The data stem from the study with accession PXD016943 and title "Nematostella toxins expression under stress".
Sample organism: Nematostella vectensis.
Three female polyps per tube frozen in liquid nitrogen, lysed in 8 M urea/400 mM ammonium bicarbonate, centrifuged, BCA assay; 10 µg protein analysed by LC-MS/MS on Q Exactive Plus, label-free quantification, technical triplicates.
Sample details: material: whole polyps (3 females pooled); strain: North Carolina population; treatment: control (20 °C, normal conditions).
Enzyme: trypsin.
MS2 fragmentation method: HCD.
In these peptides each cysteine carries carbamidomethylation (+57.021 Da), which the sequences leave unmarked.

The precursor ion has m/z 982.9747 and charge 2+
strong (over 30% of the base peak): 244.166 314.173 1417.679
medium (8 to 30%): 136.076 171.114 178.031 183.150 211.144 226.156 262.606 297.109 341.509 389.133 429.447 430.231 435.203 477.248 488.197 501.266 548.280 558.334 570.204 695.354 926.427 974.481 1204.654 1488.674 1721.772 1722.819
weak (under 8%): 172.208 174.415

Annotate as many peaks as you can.
y2 (244.166) | y4 (430.231) | y5 (558.334) | y12 (1417.679) | y13 (1488.674) | y16^2 (926.427) | b2 (211.144) | b4 (477.248) | b5 (548.280) | b6 (695.354) | b15 (1721.772) | y2-18 (226.156) | a2 (183.150) | imm. Y (136.076)

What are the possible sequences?
1. LPEHAFADESYFKGEPK (90%)

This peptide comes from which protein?
Large ribosomal subunit protein eL6 (NEMVEDRAFT_v1g236919, A7S4S4), residues 164 to 180.

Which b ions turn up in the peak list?
b2, b4, b5, b6 and b15.

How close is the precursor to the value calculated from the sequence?
The expected m/z is 982.9731, making the error +1.7 ppm.

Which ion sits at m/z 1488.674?
m/z 1488.674 is labelled y13, which refers to the last 13 residues (AFADESYFKGEPK), charge 1+.